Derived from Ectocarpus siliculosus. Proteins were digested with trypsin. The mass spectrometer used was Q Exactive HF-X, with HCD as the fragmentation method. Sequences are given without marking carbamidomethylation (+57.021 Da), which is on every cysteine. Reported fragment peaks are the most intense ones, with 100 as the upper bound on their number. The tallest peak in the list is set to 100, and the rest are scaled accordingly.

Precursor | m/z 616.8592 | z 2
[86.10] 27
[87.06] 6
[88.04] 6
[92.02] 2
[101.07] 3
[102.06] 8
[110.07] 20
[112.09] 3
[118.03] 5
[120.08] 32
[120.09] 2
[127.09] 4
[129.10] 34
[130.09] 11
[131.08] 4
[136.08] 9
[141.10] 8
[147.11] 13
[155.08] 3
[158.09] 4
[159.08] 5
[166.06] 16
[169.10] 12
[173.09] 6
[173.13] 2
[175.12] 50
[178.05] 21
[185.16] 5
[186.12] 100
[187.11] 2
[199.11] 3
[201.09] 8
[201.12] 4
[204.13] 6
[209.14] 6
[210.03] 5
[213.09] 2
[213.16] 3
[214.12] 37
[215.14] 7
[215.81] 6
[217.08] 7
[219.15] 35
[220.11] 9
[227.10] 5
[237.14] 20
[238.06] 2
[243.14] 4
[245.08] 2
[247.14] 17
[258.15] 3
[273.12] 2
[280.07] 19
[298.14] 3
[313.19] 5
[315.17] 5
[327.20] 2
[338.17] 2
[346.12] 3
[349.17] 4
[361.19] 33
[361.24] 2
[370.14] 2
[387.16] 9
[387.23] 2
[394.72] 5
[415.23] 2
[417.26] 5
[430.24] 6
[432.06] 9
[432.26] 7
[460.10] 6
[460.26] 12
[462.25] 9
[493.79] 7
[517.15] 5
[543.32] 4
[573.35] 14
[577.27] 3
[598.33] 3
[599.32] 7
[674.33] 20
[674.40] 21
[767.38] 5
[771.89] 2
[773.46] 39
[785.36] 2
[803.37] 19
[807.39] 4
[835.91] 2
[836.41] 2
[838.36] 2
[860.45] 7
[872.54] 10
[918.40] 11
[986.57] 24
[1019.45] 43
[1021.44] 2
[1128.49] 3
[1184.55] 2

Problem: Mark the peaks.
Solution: {"y1 +R": 175.12, "y4 +GGK": 417.26, "y6 +GV": 573.35, "y7 +T": 674.40, "y8 +V": 773.46, "y8++": 387.23, "y9 +V": 872.54, "y10 +N": 986.57, "y10++": 493.79, "b2 +FV": 247.14, "b3 +N": 361.19, "b4 +V": 460.26, "y1-NH3": 158.09, "a2": 219.15, "a4": 432.26, "GVG internal": 214.12, "VTG internal": 258.15, "VNV internal": 313.19, "TGVG internal": 315.17, "imm. N": 87.06, "imm. R-NH3": 112.09, "imm. F": 120.08}

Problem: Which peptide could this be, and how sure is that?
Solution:
- FVNVVTGVGGKR, firm

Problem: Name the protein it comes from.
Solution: 40S ribosomal protein S30 (Esi_0158_0028, D8LG80), residues 44 to 55.